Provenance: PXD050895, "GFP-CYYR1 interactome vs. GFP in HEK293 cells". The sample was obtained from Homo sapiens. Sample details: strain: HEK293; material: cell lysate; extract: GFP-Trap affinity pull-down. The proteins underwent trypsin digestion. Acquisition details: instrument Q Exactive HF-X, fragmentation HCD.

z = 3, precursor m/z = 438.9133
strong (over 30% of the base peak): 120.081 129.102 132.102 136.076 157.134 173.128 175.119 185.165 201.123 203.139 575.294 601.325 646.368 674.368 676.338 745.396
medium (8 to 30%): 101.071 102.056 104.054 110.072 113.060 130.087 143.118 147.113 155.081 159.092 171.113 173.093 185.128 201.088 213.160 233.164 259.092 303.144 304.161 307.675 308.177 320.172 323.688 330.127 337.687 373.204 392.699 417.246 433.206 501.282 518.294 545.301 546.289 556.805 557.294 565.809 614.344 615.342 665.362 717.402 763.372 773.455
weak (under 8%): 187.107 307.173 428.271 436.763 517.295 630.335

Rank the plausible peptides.
IAEEVVKIEER (99%)

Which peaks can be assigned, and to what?
601.325 is y10²⁺; 157.134 is a2; 175.119 is y1; 773.455 is y6; 546.289 is y4; 185.128 is b2; 565.809 is y9²⁺; 557.294 is y9-NH3²⁺; 102.056 is immonium E; 501.282 is y8²⁺; 304.161 is y2; 556.805 is y9-H2O²⁺; 433.206 is y3; 436.763 is y7²⁺

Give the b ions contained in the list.
b2.

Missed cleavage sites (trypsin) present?
n = 1; after K7.